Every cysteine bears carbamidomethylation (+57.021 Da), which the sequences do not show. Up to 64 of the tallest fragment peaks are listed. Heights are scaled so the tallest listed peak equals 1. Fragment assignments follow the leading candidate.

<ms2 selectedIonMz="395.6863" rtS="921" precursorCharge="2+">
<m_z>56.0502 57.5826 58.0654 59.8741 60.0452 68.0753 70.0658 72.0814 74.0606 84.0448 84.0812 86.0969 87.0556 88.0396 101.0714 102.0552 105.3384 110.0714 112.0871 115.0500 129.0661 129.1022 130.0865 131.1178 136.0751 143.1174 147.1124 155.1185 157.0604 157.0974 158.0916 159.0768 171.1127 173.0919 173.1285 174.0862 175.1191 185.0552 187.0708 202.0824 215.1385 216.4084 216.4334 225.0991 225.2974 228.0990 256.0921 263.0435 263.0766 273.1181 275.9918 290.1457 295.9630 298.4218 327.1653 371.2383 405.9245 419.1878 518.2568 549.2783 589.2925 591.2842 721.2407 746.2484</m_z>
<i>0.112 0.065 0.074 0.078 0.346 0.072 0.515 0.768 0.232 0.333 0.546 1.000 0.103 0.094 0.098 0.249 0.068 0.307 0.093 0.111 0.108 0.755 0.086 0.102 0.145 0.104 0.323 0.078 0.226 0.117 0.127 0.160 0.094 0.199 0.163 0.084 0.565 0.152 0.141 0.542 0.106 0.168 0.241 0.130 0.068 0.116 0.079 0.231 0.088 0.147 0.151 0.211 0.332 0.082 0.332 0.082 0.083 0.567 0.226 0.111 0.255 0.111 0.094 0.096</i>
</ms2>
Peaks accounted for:
| m/z | ion |
|---|---|
| 175.1191 | y1 |
| 290.1457 | y2 |
| 419.1878 | y3 |
| 518.2568 | y4 |
| 589.2925 | y5 |
| 202.0824 | b2 |
| 273.1181 | b3 |
| 158.0916 | y1-NH3 |
| 185.0552 | b2-NH3 |
| 256.0921 | b3-NH3 |
| 60.0452 | a1 |
| 174.0862 | a2 |
| 72.0814 | imm. V |
| 84.0448 | imm. E-H2O |
| 87.0556 | imm. N |
| 88.0396 | imm. D |
| 102.0552 | imm. E |
| 112.0871 | imm. R-NH3 |
Peptide: SNAVEDR
Reliability: firm, 99%
Formula: C30H51N11O14
Precursor error: -4.6 ppm
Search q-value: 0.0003
Protein match: CUGBP Elav-like family member 2 (CELF2, O95319)
Protein positions: 126-132
Species: Homo sapiens
Observed mass: 789.358 Da
Order taken from the database: S1-N2

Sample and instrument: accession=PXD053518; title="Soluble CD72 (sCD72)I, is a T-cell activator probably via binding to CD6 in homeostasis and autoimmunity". Organism(s): Homo sapiens. The study looks for the receptor of soluble CD72 on activated human CD4+ T cells. V5-tagged sCD72 was cross-linked to activated CD4+ T cells from healthy donors, pulled down with anti-V5 beads, and compared with a control pull-down by in-gel digestion and LC-MS/MS. Sample conditions: material: activated CD4+ T cells; clinical group: healthy; extract: anti-V5 immunoprecipitation, in-gel tryptic digest. The sample was digested using trypsin. Instrument: Q Exactive HF (fragmentation by HCD).